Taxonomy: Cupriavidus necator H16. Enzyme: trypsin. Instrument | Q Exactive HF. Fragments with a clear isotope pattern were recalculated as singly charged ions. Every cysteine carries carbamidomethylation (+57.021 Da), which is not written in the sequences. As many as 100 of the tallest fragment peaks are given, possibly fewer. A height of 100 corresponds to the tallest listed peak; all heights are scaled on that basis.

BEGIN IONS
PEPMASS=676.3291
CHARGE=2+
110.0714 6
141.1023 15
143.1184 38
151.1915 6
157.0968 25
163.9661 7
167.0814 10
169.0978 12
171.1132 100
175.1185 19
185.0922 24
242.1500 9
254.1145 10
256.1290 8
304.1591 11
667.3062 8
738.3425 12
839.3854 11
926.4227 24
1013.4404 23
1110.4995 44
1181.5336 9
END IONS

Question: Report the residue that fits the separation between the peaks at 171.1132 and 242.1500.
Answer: Between the peaks lies a gap of 71.0368, matching alanine (A), for which the residue mass is 71.0371.

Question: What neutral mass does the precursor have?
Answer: That works out to 1350.644 Da: (m/z − 1.00728) × 2.

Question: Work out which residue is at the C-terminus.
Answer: Residue: arginine (R).

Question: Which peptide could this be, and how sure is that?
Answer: VAAPSSTASFEER, probability 0.99

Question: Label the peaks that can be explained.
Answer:
- 141.1023: int AP-CO
- 143.1184: a2
- 157.0968: int PS-CO
- 167.0814: int PS-H2O
- 169.0978: int AP
- 171.1132: b2
- 175.1185: y1
- 185.0922: int PS
- 242.1500: b3
- 256.1290: int APS
- 304.1591: y2
- 667.3062: y5
- 738.3425: y6
- 839.3854: y7
- 926.4227: y8
- 1013.4404: y9
- 1110.4995: y10
- 1181.5336: y11

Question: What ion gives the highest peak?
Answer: mz=171.1132; ion=b2; description=the first 2 residues (VA), charge 1+

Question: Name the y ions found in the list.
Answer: y1, y2, y5, y6, y7, y8, y9, y10 and y11.

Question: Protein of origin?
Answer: Acetyl-CoA carboxylase (Biotin carboxylase and carboxyl transferase domains) (H16_A2946, Q0K7J9), residues 488 to 500.